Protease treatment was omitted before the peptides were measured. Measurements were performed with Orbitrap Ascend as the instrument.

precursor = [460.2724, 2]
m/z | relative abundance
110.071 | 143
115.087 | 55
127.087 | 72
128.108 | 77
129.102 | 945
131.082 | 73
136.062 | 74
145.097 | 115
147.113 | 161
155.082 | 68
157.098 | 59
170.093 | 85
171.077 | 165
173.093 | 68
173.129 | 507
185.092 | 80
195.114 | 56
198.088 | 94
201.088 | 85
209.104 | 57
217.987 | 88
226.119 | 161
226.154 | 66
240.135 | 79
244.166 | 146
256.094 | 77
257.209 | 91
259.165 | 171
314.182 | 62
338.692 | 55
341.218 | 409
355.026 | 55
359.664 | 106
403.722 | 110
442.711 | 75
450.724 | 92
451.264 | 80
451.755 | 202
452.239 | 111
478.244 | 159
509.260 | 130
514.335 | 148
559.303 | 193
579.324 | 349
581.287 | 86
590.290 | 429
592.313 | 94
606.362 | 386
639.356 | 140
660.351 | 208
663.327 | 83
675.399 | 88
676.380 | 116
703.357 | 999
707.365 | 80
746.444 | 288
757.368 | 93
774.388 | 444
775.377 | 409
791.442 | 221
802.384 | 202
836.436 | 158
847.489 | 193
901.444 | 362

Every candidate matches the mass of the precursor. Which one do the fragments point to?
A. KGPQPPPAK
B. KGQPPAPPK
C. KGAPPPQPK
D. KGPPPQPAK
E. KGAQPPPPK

Which one? B, KGQPPAPPK. The number of matched b and y ions is 2 for A, 9 for B, 6 for C, 2 for D and 7 for E.

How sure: 0.99
Fragment ions: 129.102 y1-H2O, 341.218 y3, 606.362 y6, 579.324 b6, 791.442 y8, 451.755 precursor-NH3²⁺, 147.113 y1, 244.166 y2, 676.380 b7, 451.264 precursor-H2O²⁺, 226.154 y2-H2O, 314.182 b3, 338.692 b7²⁺